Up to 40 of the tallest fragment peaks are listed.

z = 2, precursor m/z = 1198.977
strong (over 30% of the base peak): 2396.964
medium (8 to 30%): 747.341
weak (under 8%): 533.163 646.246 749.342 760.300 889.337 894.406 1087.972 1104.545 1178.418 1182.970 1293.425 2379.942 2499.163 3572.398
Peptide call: C[+57.0215]EQDINEC[+57.0215]EDPIFPAGC[+57.0215]SQK
Match confidence: highly likely, 90%
Runners-up: n/a
Modifications: carbamidomethylation on C1, carbamidomethylation on C8 and carbamidomethylation on C17
Elemental formula: C97H149N27O38S3
Calculated monoisotopic mass: 2395.9719 Da
Explained intensity: 87%
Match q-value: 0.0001
Order not shown by the fragments: C1-D4, C8-E9, P11-I12, P14-K20
Peak labels:
b4: 533.163
b5: 646.246
y7: 747.341
b6: 760.300
b7: 889.337
y8: 894.406
y10: 1104.545
b9: 1178.418
b10: 1293.425
p: 2396.964

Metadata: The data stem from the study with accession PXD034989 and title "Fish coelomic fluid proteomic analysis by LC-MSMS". Proteolysis: trypsin. Instrument for these spectra: timsTOF Pro.